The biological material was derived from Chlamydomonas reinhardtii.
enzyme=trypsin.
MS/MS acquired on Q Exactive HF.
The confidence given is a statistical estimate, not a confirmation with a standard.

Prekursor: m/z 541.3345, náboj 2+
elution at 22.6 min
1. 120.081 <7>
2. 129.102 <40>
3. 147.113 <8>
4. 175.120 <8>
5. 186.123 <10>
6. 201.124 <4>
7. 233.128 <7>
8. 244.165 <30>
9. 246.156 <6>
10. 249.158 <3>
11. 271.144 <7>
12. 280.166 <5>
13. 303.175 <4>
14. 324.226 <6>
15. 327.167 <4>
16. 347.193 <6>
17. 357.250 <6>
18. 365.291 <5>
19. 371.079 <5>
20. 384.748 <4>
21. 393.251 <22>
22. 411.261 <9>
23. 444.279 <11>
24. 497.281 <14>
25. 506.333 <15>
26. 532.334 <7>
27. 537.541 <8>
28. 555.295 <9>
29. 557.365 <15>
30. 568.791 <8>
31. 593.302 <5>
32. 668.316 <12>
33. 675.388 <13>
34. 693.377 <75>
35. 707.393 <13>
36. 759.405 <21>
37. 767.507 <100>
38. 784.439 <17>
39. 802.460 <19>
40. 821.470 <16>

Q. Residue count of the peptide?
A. It contains 10 residues.

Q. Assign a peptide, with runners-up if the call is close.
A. EGKPLISLPK (99%)

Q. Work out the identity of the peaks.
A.
767.507,y7
129.102,y1-H2O
244.165,y2
821.470,b8-NH3
557.365,y5
444.279,y4
411.261,PLIS internal
147.113,y1
532.334,p-H2O^2
357.250,y3
324.226,PLI internal

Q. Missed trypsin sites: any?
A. Zero.

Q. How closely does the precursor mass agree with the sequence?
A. Calculated m/z: 541.3344; error: +0.1 ppm.

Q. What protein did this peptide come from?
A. 40S ribosomal protein S4 (CHLRE_06g308250v5, A8IMP6), residues 231 to 240.

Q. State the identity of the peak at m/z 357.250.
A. The identity of the m/z 357.250 peak is y3: the last 3 residues (LPK), charge 1+.